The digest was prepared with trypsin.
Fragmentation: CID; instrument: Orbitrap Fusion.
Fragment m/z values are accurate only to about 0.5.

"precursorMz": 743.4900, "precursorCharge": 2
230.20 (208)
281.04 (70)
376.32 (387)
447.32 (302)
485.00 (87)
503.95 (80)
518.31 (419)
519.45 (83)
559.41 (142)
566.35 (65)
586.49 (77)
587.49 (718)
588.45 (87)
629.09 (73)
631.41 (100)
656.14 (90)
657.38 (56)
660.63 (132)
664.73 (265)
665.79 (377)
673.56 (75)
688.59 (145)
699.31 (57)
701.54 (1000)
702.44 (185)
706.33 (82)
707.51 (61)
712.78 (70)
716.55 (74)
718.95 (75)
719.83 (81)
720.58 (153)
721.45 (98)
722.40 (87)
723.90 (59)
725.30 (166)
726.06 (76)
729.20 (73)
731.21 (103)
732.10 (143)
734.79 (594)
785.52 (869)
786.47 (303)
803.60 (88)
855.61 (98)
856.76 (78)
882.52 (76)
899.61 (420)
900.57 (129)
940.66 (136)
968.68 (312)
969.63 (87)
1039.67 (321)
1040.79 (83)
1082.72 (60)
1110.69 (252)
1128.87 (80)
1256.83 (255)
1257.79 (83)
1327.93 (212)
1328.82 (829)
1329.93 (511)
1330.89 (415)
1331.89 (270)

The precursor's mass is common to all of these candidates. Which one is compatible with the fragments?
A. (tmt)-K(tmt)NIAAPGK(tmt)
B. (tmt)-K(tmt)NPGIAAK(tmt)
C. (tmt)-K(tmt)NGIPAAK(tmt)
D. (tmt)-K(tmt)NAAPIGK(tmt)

Option B: (tmt)-K(tmt)NPGIAAK(tmt).

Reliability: very high, 99%
Peak identities: b2 at 701.54, y6 at 785.52, b1 at 587.49, p-H2O++ at 734.79, y7 at 899.61, y3 at 518.31, y1 at 376.32, b6 at 1039.67, b5 at 968.68, y6 M+1 at 786.47, y2 at 447.32, b7 at 1110.69, b2 M+1 at 702.44, y5 at 688.59, a1 at 559.41, a5 at 940.66, y7 M+1 at 900.57, y4 at 631.41, b4 at 855.61, b1 M+1 at 588.45, b5 M+1 at 969.63, b5++ at 485.00, y3 M+1 at 519.45, b6 M+1 at 1040.79, y7-NH3 at 882.52, a2 at 673.56, a7 at 1082.72